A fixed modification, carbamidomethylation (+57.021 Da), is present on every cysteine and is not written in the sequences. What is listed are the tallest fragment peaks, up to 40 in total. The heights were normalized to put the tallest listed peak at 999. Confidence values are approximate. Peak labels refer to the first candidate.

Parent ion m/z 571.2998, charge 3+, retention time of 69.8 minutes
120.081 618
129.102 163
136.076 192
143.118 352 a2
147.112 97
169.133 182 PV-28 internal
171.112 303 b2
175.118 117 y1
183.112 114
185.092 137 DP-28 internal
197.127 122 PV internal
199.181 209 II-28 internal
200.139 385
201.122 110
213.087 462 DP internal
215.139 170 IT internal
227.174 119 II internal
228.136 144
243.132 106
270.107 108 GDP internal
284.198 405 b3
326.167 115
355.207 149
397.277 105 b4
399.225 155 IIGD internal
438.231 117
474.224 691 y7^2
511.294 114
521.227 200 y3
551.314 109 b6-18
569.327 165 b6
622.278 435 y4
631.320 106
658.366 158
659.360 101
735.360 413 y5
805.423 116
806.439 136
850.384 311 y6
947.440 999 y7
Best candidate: AVIIGDPVPDITWCR
Reliability: 0.99
Chemical formula: C77H122N20O22S
Bond coverage: 10 of 14
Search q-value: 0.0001

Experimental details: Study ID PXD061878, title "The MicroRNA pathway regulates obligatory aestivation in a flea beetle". The sample was obtained from Psylliodes chrysocephalus. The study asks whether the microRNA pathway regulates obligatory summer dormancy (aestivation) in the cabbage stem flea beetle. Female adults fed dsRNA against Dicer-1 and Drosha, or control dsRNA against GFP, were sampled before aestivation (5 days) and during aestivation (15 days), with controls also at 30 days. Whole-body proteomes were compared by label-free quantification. Proteins were cut into peptides with trypsin. The fragmentation method was HCD, and the measurements were made on Q Exactive.